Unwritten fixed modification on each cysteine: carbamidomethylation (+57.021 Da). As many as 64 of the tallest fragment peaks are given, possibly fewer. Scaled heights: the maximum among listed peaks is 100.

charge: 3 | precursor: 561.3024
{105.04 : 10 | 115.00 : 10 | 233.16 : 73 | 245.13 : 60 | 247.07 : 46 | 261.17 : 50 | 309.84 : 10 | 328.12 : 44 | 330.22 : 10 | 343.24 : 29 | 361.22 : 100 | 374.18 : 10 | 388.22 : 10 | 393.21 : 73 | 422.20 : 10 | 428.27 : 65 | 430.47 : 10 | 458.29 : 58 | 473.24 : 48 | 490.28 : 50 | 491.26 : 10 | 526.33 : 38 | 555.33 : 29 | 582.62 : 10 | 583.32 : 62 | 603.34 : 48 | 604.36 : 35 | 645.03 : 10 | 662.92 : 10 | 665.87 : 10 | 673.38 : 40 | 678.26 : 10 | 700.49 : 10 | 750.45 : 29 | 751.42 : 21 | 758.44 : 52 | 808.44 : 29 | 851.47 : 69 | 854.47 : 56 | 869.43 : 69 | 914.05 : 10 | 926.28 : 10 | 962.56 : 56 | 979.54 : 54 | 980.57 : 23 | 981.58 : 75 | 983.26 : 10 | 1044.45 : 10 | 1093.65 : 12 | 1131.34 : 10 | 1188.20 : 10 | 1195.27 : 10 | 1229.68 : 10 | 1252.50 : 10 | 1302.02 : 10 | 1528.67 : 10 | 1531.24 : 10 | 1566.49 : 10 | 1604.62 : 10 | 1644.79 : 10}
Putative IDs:
  MDTELLKTFLEVSR [0.90]
Modified residues: none | Elemental formula: C74H124N18O24S | Theoretical neutral mass: 1680.8757 Da | Error: +5.8 ppm | Precursor neutral mass: 1680.885 Da | Residues whose order the peaks leave open: M1-D2, T3-L6, T8-F9, L10-E11, V12-R14
Explained peaks:
361.22 → y_3+
603.34 → y_5+
851.47 → y_7+
979.54 → y_8+
490.28 → y_8++
247.07 → b_2+
473.24 → y_4-NH3+

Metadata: Digestion: trypsin.